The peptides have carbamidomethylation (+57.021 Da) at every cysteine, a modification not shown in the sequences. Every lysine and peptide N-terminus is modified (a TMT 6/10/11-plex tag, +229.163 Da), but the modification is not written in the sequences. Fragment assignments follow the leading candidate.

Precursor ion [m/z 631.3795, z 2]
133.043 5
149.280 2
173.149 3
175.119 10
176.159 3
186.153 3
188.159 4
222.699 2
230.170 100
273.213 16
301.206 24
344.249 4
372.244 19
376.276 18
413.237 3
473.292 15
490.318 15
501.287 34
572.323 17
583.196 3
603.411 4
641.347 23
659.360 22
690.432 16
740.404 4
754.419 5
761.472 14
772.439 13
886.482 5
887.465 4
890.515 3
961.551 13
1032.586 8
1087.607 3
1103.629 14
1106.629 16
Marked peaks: 376.276: y1; 490.318: y2; 690.432: y4; 761.472: y5; 890.515: y6; 961.551: y7; 301.206: b1; 372.244: b2; 501.287: b3; 572.323: b4; 659.360: b5; 772.439: b6; 886.482: b7; 641.347: b5-18; 273.213: a1; 344.249: a2; 473.292: a3; 230.170: cleaved tag
Top hit: AAEASLNK
Confidence: 0.99
Modified residues: only the fixed ones; Molecular formula: C49[13C]8H98N12[15N]2O17; Mass error: +0.1 ppm; Backbone bonds with an ion: 7 of 7; From protein: AP2-associated protein kinase 1 (AAK1, Q2M2I8); Location: 660-667; Protein's organism: Homo sapiens; Neutral mass: 1260.744 Da; Residues whose order the peaks leave open: none

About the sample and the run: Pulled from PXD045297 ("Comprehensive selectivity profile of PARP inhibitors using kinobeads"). Sample organism: Homo sapiens. The sample: material: lysate mix of HEK293, K-562, HepG2 cells and placenta; method: kinobeads pull-down, TMT labelled. Digest: trypsin.